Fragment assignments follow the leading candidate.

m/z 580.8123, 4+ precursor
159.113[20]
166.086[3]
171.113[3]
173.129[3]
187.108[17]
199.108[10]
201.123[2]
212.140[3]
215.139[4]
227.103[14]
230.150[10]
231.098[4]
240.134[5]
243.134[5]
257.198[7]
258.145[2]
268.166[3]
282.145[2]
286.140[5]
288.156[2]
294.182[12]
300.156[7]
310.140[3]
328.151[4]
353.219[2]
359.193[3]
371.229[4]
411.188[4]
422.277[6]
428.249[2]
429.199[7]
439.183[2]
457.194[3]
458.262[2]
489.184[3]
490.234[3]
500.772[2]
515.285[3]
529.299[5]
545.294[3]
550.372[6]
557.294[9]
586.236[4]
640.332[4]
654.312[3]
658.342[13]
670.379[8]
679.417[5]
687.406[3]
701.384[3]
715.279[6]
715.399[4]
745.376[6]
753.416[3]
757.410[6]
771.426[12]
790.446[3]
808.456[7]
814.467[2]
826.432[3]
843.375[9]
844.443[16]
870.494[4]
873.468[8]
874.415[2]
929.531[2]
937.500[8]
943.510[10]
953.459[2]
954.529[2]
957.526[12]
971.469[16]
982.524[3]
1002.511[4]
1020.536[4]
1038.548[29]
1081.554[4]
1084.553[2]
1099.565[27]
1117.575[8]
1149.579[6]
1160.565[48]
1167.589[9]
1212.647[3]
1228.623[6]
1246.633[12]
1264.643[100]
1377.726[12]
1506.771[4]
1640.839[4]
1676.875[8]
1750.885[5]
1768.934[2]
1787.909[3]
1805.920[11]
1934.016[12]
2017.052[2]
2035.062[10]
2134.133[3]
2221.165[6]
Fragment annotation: y1 = 166.086; y2 = 294.182; y3 = 422.277; y4 = 550.372; y5 = 679.417; y6 = 808.456; y7 = 937.500; y8 = 1038.548; y9 = 1167.589; y10 = 1264.643; y11 = 1377.726; y12 = 1506.771; y14 = 1676.875; y15 = 1805.920; y16 = 1934.016; y17 = 2035.062; y18 = 2134.133; y19 = 2221.165; b2 = 187.108; b7 = 701.384; b8 = 814.467; b9 = 943.510; y6-18 = 790.446; y8-18 = 1020.536; y9-18 = 1149.579; y10-18 = 1246.633; y12-17^2+ = 745.376; y15-18 = 1787.909; y17-18 = 2017.052; b3-18 = 268.166; a2 = 159.113; internal GL = 171.113; internal VT-28 = 173.129; internal PE-28 = 199.108; internal VT = 201.123; internal TK-18 = 212.140; internal LE-28 = 215.139; internal PE = 227.103; internal TK = 230.150; internal ET = 231.098; internal KE-18 = 240.134; internal LE = 243.134; internal KK = 257.198; internal KE = 258.145; internal EGL-18 = 282.145; internal SVT = 288.156; internal EGL = 300.156; internal PET-18 = 310.140; internal PET = 328.151; internal TKE = 359.193; internal KEGL = 428.249; internal EGLE = 429.199; internal PETE = 457.194; internal VTKE = 458.262; internal ETEE = 489.184; internal EEKK = 515.285; internal PETEE = 586.236; internal PETEEE = 715.279
Likeliest peptide: VSVTKEGLELPETEEEKKKF (0.99)
Modifications: none | Precursor mass error: -0.4 ppm | Intensity explained: 62% | Bonds covered: 19 of 19 | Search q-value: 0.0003 | Protein's organism: Caenorhabditis elegans | Measured neutral mass: 2319.220 Da | Stretches of unproven order: none

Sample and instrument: Origin (species): Caenorhabditis elegans. The sample: strain: syp-4::ha(ie29); gfp::cosa-1(meIs8); genotype: HA-tagged SYP-4, GFP-tagged COSA-1; material: meiotic nuclei from germline; time: young adult (48 hours after L1); medium: peptone-enriched nematode growth medium with E. coli OP50; treatment: bait: anti-HA antibody (SYP-4::HA); extract: anti-HA immunoprecipitation, in-gel digestion. The protease here was chymotrypsin.